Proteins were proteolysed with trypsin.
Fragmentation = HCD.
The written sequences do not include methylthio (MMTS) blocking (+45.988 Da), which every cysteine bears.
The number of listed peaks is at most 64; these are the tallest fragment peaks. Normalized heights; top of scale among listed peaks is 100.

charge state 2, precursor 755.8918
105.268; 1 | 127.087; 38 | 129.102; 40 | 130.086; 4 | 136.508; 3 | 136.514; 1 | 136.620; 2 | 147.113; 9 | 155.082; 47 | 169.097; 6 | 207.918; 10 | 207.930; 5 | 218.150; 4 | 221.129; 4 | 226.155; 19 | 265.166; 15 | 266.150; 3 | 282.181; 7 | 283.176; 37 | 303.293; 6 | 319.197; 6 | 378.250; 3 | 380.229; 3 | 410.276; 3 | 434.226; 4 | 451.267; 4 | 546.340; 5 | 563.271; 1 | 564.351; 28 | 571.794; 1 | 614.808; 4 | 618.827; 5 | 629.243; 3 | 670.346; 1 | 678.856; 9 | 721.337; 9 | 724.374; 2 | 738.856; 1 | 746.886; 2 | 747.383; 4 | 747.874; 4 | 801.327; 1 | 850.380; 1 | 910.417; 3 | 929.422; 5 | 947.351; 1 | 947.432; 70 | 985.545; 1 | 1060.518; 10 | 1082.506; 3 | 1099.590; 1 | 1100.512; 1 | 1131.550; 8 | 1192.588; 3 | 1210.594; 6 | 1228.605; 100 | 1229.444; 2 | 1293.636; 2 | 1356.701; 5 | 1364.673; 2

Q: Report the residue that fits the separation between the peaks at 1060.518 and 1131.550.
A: A gap of 71.032 fits alanine (A), residue mass 71.037.

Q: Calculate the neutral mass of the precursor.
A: The neutral mass is 1509.769 Da, from (m/z − 1.00728) × 2.

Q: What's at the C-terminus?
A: Lysine, symbol K.

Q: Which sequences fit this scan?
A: {"GPKPALPEGTEDTAK": "99%"}

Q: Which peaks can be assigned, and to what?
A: 127.087 -> a2, 129.102 -> y1-H2O, 130.086 -> y1-NH3, 147.113 -> y1, 155.082 -> b2, 169.097 -> int. PA, 218.150 -> y2, 226.155 -> int. PK, 265.166 -> b3-H2O, 266.150 -> b3-NH3, 282.181 -> int. PAL, 283.176 -> b3, 319.197 -> y3, 380.229 -> b4, 410.276 -> int. KPAL, 434.226 -> y4, 451.267 -> b5, 546.340 -> b6-H2O, 563.271 -> y5, 564.351 -> b6, 614.808 -> y12^2, 629.243 -> int. PEGTED, 670.346 -> y13-NH3^2, 678.856 -> y13^2, 721.337 -> y7, 746.886 -> precursor-H2O^2, 747.383 -> precursor-NH3^2, 850.380 -> y8, 929.422 -> y9-H2O, 947.432 -> y9, 1060.518 -> y10, 1131.550 -> y11, 1192.588 -> b12, 1210.594 -> y12-H2O, 1228.605 -> y12, 1293.636 -> b13, 1356.701 -> y13, 1364.673 -> b14

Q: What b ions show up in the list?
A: b2, b3, b4, b5, b6, b12, b13 and b14.

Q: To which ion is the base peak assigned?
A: mz=1228.605; ion=y12; description=the last 12 residues (PALPEGTEDTAK), charge 1+

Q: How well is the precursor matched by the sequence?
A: Calc. m/z 755.8910, error +1.0 ppm.

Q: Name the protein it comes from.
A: Gelsolin (Gsn, P13020), residues 273 to 287.